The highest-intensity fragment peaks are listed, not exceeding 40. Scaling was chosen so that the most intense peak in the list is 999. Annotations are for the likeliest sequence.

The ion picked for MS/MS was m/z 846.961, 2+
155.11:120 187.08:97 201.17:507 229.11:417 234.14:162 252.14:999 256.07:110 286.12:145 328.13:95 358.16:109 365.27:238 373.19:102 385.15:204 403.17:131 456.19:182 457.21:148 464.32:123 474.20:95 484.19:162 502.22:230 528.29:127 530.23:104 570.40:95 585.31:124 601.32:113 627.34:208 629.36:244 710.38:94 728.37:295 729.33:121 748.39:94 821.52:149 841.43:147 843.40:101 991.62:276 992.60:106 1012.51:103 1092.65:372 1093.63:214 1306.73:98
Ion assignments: y1 +K[+8.0142] 155.11, y2 +P 252.14, y3 +I 365.27, y4 +V 464.32, y7 +EEV 821.52, y9 +GI 991.62, y10 +T 1092.65, y12 +DV 1306.73, b2 +VE 229.11, b3 +G 286.12, b5 +TD 502.22, b6 +V 601.32, y2-H2O 234.14, b5-H2O 484.19, a2 201.17, a5 474.20, y9 isotope 992.60, y10 isotope 1093.63
Assignment: VEGTDVTGIEEVVIPK[+8.0142] (0.99)
Elemental formula: C68[13C]6H125N15[15N]2O27; Share of listed intensity explained: 60%; Bond coverage: 11 of 15

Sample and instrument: Organism: Homo sapiens. Instrument: Orbitrap Fusion. Fragment tolerance: 0.5 m/z.